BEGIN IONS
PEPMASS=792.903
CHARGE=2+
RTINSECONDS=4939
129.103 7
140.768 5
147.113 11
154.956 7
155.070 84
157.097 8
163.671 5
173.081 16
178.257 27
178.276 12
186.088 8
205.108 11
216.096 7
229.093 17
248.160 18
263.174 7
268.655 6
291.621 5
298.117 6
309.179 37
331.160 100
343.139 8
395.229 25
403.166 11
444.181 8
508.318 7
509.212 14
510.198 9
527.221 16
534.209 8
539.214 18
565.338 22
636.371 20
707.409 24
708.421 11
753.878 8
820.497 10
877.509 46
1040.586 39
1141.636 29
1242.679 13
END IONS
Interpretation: (carb)-ANNTTYGLAAGLFTK
How sure: 0.85
Calculated monoisotopic mass: 1583.7944 Da
Share of listed intensity explained: 43%
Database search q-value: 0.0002
Taxon: Mus musculus
Residues the ladder does not order: A1-N2
Assignments:
129.103,y(1)-H2O
147.113,y(1)
229.093,b(2)
248.160,y(2)
343.139,b(3)
395.229,y(3)
444.181,b(4)
508.318,y(4)
527.221,b(5)-H2O
565.338,y(5)
636.371,y(6)
707.409,y(7)
820.497,y(8)
877.509,y(9)
1040.586,y(10)
1141.636,y(11)
1242.679,y(12)

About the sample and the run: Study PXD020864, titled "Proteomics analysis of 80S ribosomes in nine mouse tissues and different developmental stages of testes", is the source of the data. The sample was prepared from Mus musculus. The sample: material: liver; time: adult; extract: 80S ribosome (monosome) proteins. The proteins were cleaved with trypsin. Spectra from Orbitrap Fusion Lumos, fragmentation method HCD.